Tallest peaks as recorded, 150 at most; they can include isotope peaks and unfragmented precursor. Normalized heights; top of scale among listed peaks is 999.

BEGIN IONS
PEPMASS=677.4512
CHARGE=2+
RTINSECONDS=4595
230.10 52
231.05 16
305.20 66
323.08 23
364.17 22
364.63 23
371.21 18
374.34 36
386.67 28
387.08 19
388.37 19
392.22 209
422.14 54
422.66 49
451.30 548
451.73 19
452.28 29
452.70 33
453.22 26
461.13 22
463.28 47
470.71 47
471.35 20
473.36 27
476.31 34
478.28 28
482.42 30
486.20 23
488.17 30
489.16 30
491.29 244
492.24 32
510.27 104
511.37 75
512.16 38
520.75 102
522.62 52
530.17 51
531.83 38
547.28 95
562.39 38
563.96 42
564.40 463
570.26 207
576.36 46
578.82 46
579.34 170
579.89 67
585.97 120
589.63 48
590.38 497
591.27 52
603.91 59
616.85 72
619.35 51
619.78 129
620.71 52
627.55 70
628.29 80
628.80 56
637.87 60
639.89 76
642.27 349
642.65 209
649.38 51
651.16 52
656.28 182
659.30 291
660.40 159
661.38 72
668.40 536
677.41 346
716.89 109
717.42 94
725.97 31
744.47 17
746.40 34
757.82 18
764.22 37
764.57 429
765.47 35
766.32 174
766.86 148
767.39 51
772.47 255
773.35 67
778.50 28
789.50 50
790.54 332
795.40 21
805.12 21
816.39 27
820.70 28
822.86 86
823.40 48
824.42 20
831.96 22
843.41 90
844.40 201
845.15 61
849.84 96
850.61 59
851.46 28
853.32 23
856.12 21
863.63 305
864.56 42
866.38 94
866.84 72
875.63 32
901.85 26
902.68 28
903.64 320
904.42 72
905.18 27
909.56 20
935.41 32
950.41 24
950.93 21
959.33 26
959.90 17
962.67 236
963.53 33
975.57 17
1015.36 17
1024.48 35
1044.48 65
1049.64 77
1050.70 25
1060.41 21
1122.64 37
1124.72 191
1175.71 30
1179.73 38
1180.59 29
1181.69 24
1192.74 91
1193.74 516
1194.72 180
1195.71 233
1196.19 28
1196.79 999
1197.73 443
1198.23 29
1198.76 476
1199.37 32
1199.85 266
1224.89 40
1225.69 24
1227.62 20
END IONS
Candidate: [+304.2071]-SVVSILK[+304.2071]
Est. probability: 99%
Mods: a TMTpro tag on the N-terminus and a TMTpro tag on K7 | Theoretical neutral mass: 1352.8888 Da | Mass error: -0.7 ppm | Explained intensity: 31% | Bond coverage: 5 of 6 | Neutral mass: 1352.888 Da
Interpreted peaks: 364.17 a_1 | 392.22 b_1 | 451.30 y_1 | 463.28 a_2 | 491.29 b_2 | 492.24 b_2 13C | 547.28 y_2-NH3 | 562.39 a_3 | 564.40 y_2 | 590.38 b_3 | 591.27 b_3 13C | 668.40 precursor-H2O++ | 764.57 y_4 | 765.47 y_4 13C | 772.47 b_5-H2O | 773.35 b_5-H2O 13C | 790.54 b_5 | 863.63 y_5 | 864.56 y_5 13C | 903.64 b_6 | 962.67 y_6 | 963.53 y_6 13C

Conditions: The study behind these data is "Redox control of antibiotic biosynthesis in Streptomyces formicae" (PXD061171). The sample was prepared from Streptomyces formicae. Conditions of this sample: material: whole-cell biomass; medium: SFM agar; time: 5 days growth. Enzymatic digestion was performed using trypsin. The measurements used Orbitrap Eclipse as the mass spectrometer and CID for fragmentation. Expect fragment mass errors of up to 0.5 m/z.